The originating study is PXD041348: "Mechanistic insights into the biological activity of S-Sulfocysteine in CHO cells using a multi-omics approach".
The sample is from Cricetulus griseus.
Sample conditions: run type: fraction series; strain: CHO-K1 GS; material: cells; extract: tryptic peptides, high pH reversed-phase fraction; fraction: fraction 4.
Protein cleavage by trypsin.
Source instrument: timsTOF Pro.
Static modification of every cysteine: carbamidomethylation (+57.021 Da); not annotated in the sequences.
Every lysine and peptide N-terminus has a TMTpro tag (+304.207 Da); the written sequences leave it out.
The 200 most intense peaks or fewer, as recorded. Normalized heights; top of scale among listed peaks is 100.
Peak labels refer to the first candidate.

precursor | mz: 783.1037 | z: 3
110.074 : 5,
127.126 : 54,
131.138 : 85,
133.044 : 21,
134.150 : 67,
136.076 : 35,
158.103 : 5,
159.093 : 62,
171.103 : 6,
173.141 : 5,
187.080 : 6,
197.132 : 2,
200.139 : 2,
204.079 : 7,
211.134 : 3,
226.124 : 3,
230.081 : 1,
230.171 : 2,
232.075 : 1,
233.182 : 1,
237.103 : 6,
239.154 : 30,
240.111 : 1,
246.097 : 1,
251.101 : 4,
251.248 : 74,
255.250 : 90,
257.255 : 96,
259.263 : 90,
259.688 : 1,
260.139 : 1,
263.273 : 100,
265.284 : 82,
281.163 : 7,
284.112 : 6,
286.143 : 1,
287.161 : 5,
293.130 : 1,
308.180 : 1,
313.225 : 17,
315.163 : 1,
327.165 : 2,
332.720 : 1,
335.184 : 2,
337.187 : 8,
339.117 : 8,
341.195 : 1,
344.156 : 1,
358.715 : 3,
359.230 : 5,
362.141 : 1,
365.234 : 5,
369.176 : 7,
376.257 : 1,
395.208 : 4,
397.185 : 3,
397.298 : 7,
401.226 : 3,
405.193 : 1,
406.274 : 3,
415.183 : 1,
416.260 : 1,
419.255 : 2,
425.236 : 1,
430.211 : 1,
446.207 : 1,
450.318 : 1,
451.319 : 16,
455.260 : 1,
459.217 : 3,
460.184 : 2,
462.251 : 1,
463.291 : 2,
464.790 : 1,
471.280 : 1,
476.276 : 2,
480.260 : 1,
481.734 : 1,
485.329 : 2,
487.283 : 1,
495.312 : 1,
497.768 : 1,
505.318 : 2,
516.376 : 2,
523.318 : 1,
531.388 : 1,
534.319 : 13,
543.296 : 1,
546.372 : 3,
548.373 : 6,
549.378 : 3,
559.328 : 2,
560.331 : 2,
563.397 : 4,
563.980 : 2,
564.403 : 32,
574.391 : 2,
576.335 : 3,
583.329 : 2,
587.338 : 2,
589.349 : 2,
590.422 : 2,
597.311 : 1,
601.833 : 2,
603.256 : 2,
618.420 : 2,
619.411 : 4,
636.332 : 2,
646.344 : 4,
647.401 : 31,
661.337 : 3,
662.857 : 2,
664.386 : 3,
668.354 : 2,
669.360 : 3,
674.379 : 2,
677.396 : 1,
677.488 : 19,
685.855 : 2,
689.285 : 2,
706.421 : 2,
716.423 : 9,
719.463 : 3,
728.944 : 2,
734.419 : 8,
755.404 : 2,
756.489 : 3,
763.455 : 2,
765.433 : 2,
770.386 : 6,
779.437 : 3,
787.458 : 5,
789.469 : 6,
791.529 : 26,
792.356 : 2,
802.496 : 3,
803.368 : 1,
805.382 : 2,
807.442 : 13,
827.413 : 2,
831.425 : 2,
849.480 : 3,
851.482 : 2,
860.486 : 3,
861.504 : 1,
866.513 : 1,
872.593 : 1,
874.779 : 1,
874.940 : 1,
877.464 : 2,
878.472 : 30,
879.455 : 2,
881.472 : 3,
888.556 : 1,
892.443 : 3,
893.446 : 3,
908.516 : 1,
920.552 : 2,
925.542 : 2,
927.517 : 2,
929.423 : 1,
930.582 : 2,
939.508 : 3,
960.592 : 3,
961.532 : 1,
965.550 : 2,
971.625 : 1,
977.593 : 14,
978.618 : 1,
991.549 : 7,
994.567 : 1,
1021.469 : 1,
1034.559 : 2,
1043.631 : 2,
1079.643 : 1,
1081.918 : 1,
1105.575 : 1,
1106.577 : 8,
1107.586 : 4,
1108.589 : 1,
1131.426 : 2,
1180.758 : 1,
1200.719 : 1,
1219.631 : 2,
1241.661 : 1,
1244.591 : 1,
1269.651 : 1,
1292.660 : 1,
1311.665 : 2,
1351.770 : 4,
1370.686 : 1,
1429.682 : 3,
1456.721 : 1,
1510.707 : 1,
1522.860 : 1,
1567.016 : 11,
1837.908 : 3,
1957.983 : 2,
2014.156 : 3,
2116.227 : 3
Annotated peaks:
451.319,y1+ +K
564.403,y2+ +L
677.488,y3+ +L
791.529,y4+ +N
977.593,y5+ +W
463.291,b2+ +TG
534.319,b3+ +A
647.401,b4+ +I
807.442,b5+ +C
878.472,b6+ +A
991.549,b7+ +I
1106.577,b8+ +D
1269.651,b9+ +Y
1370.686,b10+ +T
960.592,y5-NH3+
1522.860,y10-H2O+
619.411,a4+
779.437,a5+
460.184,internal-CAID
133.044,imm. C(cam)
136.076,imm. Y
159.093,imm. W
127.126,reporter
131.138,reporter
134.150,reporter
1107.586,b8+ 13C
1108.589,b8+ 13C2
Best hit: TGAICAIDYTWNLLK [99%]
Formula: C95[13C]14H173N21[15N]4O29S
Calculated mass: 2346.2903 Da
Matched intensity: 36%
Residues the ladder does not order: T1-G2